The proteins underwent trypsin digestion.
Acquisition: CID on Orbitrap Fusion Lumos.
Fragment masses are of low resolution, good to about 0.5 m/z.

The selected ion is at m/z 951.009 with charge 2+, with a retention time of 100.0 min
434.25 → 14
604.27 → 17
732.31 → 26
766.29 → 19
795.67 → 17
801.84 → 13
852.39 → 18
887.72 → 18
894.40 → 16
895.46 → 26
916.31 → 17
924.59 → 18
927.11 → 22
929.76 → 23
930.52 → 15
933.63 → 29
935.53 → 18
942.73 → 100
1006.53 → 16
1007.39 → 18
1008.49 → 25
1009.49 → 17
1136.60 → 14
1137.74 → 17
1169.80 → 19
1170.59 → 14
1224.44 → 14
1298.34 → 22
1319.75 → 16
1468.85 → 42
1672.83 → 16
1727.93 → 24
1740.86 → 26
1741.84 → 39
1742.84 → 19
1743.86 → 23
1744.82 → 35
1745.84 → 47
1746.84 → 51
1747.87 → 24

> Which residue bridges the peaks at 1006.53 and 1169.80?
The residue mass of tyrosine (Y) is 163.06, which matches the gap of 163.27.

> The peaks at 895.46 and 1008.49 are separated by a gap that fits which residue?
They sit 113.03 apart, and that matches leucine or isoleucine (L/I) (residue mass 113.08).

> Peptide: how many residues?
It has 13 residues.

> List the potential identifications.
(+304.21)-EGLQYLQSLNFER, very strong, 99%

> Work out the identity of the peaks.
434.25 → b1+
604.27 → b3+
732.31 → b4+
895.46 → b5+
1006.53 → y8+
1008.49 → b6+
1009.49 → b6+ 13C
1136.60 → b7+
1169.80 → y9+
1319.75 → b9-NH3+